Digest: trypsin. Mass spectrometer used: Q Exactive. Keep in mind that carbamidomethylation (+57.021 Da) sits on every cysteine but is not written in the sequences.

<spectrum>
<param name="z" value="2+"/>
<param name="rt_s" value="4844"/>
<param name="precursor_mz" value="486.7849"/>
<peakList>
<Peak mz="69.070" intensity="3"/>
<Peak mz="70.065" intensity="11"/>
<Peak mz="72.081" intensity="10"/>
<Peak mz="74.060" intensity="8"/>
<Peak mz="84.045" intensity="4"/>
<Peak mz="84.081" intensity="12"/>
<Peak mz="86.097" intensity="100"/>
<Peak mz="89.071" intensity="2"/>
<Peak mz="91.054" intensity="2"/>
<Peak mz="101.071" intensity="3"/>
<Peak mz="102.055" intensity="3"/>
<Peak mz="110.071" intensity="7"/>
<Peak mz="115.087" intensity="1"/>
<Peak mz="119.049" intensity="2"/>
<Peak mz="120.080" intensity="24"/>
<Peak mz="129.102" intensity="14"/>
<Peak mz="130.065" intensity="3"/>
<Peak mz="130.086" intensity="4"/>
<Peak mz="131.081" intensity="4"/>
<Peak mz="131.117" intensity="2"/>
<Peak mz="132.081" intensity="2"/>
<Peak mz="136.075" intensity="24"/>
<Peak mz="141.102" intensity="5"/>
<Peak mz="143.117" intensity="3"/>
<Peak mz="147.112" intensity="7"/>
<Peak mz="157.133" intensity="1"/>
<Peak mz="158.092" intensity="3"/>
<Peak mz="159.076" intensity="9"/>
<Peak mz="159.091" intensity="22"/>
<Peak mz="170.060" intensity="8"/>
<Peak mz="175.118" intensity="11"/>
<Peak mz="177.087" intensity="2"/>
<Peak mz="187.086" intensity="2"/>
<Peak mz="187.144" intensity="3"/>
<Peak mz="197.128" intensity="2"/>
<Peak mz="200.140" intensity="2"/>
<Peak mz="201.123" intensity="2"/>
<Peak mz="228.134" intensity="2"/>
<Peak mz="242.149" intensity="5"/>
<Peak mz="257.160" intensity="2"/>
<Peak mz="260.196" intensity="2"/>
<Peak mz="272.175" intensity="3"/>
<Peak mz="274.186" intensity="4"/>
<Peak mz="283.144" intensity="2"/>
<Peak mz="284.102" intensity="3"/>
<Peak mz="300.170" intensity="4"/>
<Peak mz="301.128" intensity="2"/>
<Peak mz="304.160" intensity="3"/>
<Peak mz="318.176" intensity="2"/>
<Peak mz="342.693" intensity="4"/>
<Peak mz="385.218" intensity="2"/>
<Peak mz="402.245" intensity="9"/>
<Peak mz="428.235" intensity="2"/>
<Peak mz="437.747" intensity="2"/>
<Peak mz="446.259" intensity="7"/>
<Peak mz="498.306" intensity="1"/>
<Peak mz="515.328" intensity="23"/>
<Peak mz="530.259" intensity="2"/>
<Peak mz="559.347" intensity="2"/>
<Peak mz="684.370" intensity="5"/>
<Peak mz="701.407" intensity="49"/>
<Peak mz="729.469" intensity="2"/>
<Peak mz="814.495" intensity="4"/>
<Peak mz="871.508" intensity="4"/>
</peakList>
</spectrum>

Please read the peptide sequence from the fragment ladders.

The neutral mass of the precursor (m/z 486.7849, 2+) is 971.555 Da.

y ions, from the C-terminus, starting at water plus a proton (19.018):
y1 175.118: +156.100 = R
y2 274.186: +99.068 = V
y3 402.245: +128.059 = Q
y4 515.328: +113.083 = L/I
y5 701.407: +186.079 = W
y6 814.495: +113.088 = L/I
y7 871.508: +57.013 = G
From the last y ion to the whole peptide (MH+): 101.05 = T

Record: peptide TGIWLQVR, matched; mass 971.555 Da, calculated. Note that the steps do not separate L from I.

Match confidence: very high
Peaks accounted for:
m/z 72.08: imm V
m/z 74.06: a1
m/z 84.05: imm Q-NH3
m/z 86.10: imm L/I
m/z 101.07: imm Q
m/z 131.08: a2
m/z 158.09: y1-NH3
m/z 159.08: b2
m/z 159.09: imm W
m/z 175.12: y1
m/z 200.14: int QV-CO
m/z 228.13: int QV
m/z 242.15: int LQ
m/z 257.16: y2-NH3
m/z 272.18: int IW-CO
m/z 274.19: y2
m/z 300.17: int IW
m/z 342.69: y5-NH3^2
m/z 385.22: y3-NH3
m/z 402.25: y3
m/z 498.31: y4-NH3
m/z 515.33: y4
m/z 701.41: y5
m/z 814.50: y6
m/z 871.51: y7